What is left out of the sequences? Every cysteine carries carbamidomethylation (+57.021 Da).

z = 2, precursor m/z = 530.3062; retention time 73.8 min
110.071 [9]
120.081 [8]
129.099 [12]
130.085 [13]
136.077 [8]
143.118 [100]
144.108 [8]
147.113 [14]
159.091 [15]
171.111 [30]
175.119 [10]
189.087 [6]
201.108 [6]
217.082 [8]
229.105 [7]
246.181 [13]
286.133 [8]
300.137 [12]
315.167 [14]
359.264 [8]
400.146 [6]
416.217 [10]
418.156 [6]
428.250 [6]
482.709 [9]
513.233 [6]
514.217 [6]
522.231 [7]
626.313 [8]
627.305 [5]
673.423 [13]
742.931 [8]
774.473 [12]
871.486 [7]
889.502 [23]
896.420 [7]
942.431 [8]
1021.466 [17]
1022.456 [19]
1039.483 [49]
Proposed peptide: GLDTSNLIVK
Confidence in the match: very high
Modifications: none; Elemental formula: C46H82N12O16; Calculated monoisotopic mass: 1058.5972 Da; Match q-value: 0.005; Residues the ladder does not order: G1-L2, S5-L7
Peak assignments: 130.085 y1-NH3, 143.118 a2, 147.113 y1, 171.111 b2, 189.087 internal TS, 217.082 internal DT, 246.181 y2, 315.167 internal SNL, 359.264 y3, 418.156 internal DTSN, 428.250 internal SNLI, 673.423 y6, 774.473 y7, 871.486 y8-H2O, 889.502 y8

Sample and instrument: Organism: Cercospora armoraciae. Recorded for this sample: material: hyphal exudate droplets; medium: potato dextrose agar; time: 20 days growth. Protease used: trypsin. Which instrument? Orbitrap Fusion Lumos.